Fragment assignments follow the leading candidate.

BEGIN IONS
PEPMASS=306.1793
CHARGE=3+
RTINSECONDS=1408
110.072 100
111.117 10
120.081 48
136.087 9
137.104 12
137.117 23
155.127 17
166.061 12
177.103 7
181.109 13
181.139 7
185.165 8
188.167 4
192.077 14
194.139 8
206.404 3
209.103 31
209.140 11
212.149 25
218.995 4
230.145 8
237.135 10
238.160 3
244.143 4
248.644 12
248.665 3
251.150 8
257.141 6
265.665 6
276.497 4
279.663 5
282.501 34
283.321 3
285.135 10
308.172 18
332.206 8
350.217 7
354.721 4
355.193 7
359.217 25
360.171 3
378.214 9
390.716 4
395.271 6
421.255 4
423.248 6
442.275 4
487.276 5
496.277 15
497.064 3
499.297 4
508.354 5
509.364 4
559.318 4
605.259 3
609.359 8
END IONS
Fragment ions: 155.127 y1; 212.149 y2; 359.217 y3; 496.277 y4; 248.644 y4 2+; 609.359 y5; 354.721 y6 2+; 423.248 y7 2+; 282.501 y7 3+; 209.103 b2; 308.172 b3; 421.255 b4; 279.663 b5 2+; 137.117 y1-H2O; 194.139 y2-H2O; 181.109 a2; 209.140 int. HV-CO; 237.135 int. HV; 251.150 int. LH; 257.141 int. HF-CO; 285.135 int. HF; 350.217 int. HVL; 487.276 int. HVLH; 110.072 H immonium; 120.081 F immonium
Candidates, best first:
  AHVLHFGK(+8.01) (high)
Theoretical neutral mass: 915.5170 Da | Mass error: -1.0 ppm | Neutral mass: 915.516 Da

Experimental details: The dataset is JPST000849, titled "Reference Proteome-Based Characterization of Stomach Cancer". This one is from Homo sapiens. Sample conditions: strain: SNU-1; material: cells; health: stomach cancer; fraction: fraction 7. Protease: trypsin. Mass spectrometer: Q Exactive. Fragmentation method: HCD.